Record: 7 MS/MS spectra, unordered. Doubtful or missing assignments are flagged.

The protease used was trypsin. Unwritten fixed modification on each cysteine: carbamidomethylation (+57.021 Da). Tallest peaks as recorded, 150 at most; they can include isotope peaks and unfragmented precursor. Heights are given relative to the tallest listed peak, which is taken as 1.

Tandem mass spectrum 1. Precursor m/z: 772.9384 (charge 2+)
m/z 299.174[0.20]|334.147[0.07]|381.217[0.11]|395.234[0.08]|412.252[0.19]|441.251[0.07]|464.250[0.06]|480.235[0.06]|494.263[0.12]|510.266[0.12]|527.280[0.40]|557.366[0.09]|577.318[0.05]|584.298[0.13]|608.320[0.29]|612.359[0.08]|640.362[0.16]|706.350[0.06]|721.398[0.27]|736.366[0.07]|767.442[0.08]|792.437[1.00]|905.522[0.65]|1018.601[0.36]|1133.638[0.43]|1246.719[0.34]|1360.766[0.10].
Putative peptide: K[Propionyl]NLDLIALNYVGR (confidence 0.45); or [Propionyl]-KNLDLIALNYVGR (confidence 0.40)
Precursor neutral mass: 1543.862 Da
Peaks accounted for, taking the likeliest candidate:
  299.174 b2
  395.234 b3-NH3
  412.252 b3
  494.263 y4
  510.266 b4-NH3
  527.280 b4
  608.320 y5
  640.362 b5
  721.398 y6
  792.437 y7
  905.522 y8
  1018.601 y9
  1133.638 y10
  1246.719 y11
  1360.766 y12

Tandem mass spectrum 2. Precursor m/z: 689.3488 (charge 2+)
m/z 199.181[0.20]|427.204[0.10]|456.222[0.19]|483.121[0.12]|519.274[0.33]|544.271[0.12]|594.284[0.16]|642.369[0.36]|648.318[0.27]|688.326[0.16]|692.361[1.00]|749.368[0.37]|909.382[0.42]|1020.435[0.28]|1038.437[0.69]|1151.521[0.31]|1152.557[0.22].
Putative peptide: LLLECTECK[Propionyl]R (confidence 0.90)
Chemical formula: C57H100N16O19S2 | Theoretical neutral mass: 1376.6792 Da | Precursor neutral mass: 1376.683 Da
Peaks accounted for:
  199.181 a2
  519.274 y3
  648.318 y4
  749.368 y5
  909.382 y6
  1020.435 y7-H2O
  1038.437 y7
  1151.521 y8

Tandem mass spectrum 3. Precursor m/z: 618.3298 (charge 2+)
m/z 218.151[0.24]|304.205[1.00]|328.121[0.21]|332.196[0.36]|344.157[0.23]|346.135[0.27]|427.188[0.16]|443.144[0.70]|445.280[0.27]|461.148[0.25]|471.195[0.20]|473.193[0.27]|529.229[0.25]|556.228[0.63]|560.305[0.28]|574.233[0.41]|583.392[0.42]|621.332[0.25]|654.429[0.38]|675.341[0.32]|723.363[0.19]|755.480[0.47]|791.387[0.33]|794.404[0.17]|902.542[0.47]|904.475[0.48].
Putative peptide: K[Propionyl]FLDDETIAK (confidence 0.90)
Chemical formula: C56H90N12O19 | Theoretical neutral mass: 1234.6445 Da | Precursor neutral mass: 1234.645 Da
Peaks accounted for:
  218.151 y2
  304.205 a2
  332.196 b2
  445.280 b3
  473.193 internal LDDE
  560.305 b4
  675.341 b5
  791.387 y7
  904.475 y8

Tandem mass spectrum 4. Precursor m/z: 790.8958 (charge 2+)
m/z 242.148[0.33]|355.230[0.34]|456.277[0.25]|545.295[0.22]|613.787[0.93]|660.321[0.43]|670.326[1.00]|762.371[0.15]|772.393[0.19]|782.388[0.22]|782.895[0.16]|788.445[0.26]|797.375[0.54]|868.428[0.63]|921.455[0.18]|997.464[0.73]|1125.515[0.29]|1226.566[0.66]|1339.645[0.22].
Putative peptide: GK[Propionyl]ITQEAHDEALGR (confidence 0.90)
Chemical formula: C66H109N21O24 | Theoretical neutral mass: 1579.7954 Da | Precursor neutral mass: 1579.777 Da
Peaks accounted for:
  242.148 b2
  355.230 b3
  456.277 b4
  545.295 y5
  613.787 y11++
  660.321 y6
  670.326 y12++
  782.388 prec-NH3++
  782.895 prec-NH3++ 13C
  797.375 y7
  868.428 y8
  921.455 b8
  997.464 y9
  1125.515 y10
  1226.566 y11
  1339.645 y12

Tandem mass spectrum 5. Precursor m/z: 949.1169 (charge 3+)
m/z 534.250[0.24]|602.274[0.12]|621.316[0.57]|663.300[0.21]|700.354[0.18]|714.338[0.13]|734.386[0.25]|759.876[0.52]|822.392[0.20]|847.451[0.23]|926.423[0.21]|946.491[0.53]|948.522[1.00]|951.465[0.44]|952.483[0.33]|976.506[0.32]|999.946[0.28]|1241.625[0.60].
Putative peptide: MKQAEAYGDYGLAN[Deamidated]DLQEIISEETR (confidence 0.25); or MKQAEAYGDYGLANDLQEIISEETR as its M+1 isotope (confidence 0.20); or M[Oxidation]KQAEAFGDYGLANDLQEIISEETR as its M+1 isotope (confidence 0.05)
Precursor neutral mass: 2844.329 Da
Peaks accounted for, taking the likeliest candidate:
  534.250 y4
  734.386 y6
  759.876 y13++
  822.392 b7
  847.451 y7
  926.423 b17-H2O++
  976.506 y8
  999.946 b18++

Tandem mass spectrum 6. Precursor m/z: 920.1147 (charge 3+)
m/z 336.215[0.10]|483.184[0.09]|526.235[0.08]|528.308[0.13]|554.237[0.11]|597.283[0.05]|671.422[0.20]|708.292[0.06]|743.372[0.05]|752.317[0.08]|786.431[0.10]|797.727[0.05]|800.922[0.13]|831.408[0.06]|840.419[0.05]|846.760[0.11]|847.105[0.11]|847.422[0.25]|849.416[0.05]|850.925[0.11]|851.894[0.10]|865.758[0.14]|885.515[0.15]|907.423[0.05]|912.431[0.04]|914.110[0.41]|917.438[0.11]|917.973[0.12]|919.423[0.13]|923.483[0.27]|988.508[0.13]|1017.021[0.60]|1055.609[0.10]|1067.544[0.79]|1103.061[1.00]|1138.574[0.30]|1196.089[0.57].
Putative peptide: YGFN[Deamidated]AATGEFVDMVEAGIVDPAKVTR (confidence 0.90)
Chemical formula: C123H188N30O40S | Theoretical neutral mass: 2757.3320 Da | Precursor neutral mass: 2757.322 Da
Peaks accounted for:
  336.215 y6++
  483.184 b4
  528.308 y10++
  671.422 y6
  708.292 b7-H2O
  786.431 y7
  797.727 y23+++
  800.922 y15++
  865.758 y25+++
  885.515 y8
  914.110 prec-H2O+++
  988.508 y18++
  1017.021 y19++
  1055.609 y10
  1067.544 y20++
  1103.061 y21++
  1138.574 y22++
  1196.089 y23++

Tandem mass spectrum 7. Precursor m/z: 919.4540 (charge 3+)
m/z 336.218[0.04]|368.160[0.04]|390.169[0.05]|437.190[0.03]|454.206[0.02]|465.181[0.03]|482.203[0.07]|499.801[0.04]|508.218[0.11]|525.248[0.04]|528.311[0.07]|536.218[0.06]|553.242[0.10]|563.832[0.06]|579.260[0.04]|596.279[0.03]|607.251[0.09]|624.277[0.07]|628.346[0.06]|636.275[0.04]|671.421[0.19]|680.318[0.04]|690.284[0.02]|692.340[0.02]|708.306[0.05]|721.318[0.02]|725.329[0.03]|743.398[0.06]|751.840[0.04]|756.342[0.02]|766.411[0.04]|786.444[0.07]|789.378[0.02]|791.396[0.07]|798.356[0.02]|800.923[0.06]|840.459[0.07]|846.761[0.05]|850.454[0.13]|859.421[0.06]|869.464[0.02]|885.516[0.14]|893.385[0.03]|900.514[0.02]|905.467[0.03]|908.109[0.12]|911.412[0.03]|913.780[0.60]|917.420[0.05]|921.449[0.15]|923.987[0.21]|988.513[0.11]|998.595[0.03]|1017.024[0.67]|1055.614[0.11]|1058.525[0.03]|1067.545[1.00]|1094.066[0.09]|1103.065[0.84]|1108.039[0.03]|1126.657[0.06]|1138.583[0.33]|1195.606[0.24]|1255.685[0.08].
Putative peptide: no reliable match
Precursor neutral mass: 2755.340 Da